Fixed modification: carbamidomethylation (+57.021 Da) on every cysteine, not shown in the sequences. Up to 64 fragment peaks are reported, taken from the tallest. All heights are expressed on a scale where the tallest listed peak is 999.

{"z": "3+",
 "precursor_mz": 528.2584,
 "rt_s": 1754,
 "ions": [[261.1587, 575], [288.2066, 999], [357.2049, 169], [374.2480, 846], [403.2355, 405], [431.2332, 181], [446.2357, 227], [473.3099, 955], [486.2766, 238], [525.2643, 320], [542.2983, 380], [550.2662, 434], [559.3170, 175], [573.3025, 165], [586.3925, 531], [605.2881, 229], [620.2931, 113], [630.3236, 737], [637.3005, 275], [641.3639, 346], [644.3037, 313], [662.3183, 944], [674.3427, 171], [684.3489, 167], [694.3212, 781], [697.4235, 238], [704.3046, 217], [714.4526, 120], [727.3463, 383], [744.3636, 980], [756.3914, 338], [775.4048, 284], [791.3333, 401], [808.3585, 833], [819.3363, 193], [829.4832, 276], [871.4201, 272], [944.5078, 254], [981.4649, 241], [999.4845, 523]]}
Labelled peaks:
m/z 288.2066: y2+ +LR
m/z 403.2355: y3+ +D
m/z 550.2662: y4+ +M[Oxidation]
m/z 637.3005: y5+ +S
m/z 694.3212: y6+ +G
m/z 808.3585: y7+ +N
m/z 605.2881: b5+
m/z 662.3183: b6+ +G
m/z 775.4048: b7+ +I
m/z 573.3025: y5-CH4SO+
m/z 630.3236: y6-CH4SO+
m/z 744.3636: y7-CH4SO+
m/z 791.3333: y7-NH3+
m/z 644.3037: b6-H2O+
m/z 871.4201: b8-H2O+
m/z 431.2332: int P[Oxidation]FGI
Peptide: TDKP[Oxidation]FGINGSM[Oxidation]DLR
Probability correct: 70%
Other possibilities: something else (30%)

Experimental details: Material from Arabidopsis thaliana was analysed. For digestion, trypsin was used. The data come from Q Exactive.